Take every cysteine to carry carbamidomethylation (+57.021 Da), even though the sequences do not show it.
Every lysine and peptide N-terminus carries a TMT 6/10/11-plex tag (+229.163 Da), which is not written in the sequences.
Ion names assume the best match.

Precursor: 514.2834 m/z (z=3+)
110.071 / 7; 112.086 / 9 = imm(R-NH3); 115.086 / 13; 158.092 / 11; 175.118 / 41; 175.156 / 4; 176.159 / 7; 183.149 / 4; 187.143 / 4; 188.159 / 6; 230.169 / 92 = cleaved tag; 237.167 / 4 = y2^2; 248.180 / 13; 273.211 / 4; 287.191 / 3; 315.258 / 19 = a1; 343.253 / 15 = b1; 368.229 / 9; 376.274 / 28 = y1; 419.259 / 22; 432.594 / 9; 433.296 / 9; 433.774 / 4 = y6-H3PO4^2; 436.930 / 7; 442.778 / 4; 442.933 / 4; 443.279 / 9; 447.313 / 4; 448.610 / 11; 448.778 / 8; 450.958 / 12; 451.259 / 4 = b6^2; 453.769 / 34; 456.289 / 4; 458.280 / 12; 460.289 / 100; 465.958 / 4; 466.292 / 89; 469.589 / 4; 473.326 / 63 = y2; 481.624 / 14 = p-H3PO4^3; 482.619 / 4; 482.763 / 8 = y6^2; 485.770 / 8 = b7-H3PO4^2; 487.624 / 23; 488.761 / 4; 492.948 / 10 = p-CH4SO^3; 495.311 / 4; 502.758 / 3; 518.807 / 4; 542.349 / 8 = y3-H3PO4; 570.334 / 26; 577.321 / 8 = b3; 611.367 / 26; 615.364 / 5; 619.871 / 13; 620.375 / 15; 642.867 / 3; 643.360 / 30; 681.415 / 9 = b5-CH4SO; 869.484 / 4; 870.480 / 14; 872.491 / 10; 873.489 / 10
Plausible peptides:
1. LM[+15.9949]SPARS[+79.9663]PK (prob. 0.99)
PTMs: oxidation on M2 and phosphorylation on S7
Elemental formula: C58[13C]8H116N15[15N]2O20PS
Error: +2.2 ppm
Explained intensity: 31%
Taxon: Chlamydomonas reinhardtii

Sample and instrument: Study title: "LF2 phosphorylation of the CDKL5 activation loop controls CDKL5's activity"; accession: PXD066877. The material is from Chlamydomonas reinhardtii. Conditions of this sample: method: TMT 6-plex, Q Exactive Plus. The sample was digested using trypsin. The peptide ions were fragmented by HCD.